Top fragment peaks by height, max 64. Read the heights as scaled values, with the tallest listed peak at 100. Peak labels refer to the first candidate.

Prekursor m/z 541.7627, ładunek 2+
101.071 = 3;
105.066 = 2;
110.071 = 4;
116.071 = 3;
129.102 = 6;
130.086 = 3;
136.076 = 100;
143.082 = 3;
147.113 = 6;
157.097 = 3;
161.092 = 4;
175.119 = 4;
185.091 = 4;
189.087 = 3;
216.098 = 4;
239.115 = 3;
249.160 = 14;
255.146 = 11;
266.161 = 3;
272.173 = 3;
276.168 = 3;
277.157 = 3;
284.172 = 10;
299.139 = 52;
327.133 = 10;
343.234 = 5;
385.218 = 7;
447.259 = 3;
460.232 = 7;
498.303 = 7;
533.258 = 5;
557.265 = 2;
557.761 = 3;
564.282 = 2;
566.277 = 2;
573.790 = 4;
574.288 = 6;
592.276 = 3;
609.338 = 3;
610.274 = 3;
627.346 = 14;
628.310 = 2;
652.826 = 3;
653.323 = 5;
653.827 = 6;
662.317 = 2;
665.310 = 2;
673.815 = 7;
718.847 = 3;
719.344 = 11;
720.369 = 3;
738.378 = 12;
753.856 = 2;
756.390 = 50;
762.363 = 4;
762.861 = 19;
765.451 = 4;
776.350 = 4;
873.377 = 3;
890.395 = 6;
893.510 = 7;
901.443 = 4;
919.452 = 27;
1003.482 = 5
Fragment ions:
136.076  Imm-Y
299.139  a2
756.390  y6
919.452  y7
627.346  y5
738.378  y6-H2O
327.133  b2
284.172  y2
385.218  y3
460.232  y7^2+
498.303  y4
147.113  y1
129.102  y1-H2O
110.071  Imm-H
901.443  y7-H2O
609.338  y5-H2O
266.161  y2-H2O
130.086  y1-NH3
239.115  int(TH)
Candidate peptides: {"YYEELTHK": "99%"}
Chemical formula: C50H71N11O16; Monoisotopic mass: 1081.5080 Da; Intensity explained: 61%; Protein match: Succinate dehydrogenase (Or fumarate reductase) cytochrome b subunit, b558 family (Celly_1406, F0RHW9); Residues: 150-157

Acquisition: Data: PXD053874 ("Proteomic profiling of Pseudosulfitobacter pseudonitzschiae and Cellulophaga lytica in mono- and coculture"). Species listed for the study: Cellulophaga lytica and Pseudosulfitobacter pseudonitzschiae. Sample details: material: cells from agar colonies; medium: RMAR agar (1.2% agar). The protease used was trypsin. These are HCD spectra acquired on Orbitrap Exploris 480.